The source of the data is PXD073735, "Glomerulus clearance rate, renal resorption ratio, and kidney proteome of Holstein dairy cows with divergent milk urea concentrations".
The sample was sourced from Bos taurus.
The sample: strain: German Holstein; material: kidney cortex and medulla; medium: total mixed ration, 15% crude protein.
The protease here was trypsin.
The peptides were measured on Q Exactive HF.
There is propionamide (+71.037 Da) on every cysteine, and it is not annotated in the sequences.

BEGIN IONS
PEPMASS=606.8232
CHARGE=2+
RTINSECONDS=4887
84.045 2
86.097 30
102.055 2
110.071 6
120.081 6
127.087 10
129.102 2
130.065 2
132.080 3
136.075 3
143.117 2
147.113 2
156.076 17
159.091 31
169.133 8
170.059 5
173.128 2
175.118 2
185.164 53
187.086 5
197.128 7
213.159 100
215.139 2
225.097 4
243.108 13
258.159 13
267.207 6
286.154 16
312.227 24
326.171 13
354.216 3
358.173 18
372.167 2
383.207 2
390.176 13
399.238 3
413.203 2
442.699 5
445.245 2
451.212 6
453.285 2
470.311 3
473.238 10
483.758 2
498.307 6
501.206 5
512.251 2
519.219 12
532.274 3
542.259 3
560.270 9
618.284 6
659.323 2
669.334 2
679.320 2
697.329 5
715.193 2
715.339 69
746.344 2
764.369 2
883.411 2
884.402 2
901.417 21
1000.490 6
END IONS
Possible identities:
#1 VLVWPVEFSH	99%
Modifications: none
Molecular formula: C60H85N13O14
Calculated mass: 1211.6339 Da
Error: -1.7 ppm
Matched intensity: 87%
Bonds covered: 8 of 9
Specificity: one end was not made by the enzyme
Order not fixed by the main ion series: V1-L2
Fragment annotation: 84.045 = immonium E-H2O | 86.097 = immonium L/I | 102.055 = immonium E | 110.071 = immonium H | 120.081 = immonium F | 156.076 = y1 | 159.091 = immonium W | 169.133 = int. PV-CO | 185.164 = a2 | 197.128 = int. PV | 213.159 = b2 | 225.097 = y2-H2O | 243.108 = y2 | 258.159 = int. VW-CO | 286.154 = int. VW | 312.227 = b3 | 326.171 = int. PVE | 358.173 = y6^2 | 372.167 = y3-H2O | 383.207 = int. VWP | 390.176 = y3 | 399.238 = int. LVW | 451.212 = y7^2 | 470.311 = a4 | 473.238 = int. PVEF | 498.307 = b4 | 501.206 = y4-H2O | 512.251 = int. WPVE | 519.219 = y4 | 560.270 = int. PVEFS | 618.284 = y5 | 697.329 = y6-H2O | 715.339 = y6 | 883.411 = y7-H2O | 901.417 = y7 | 1000.490 = y8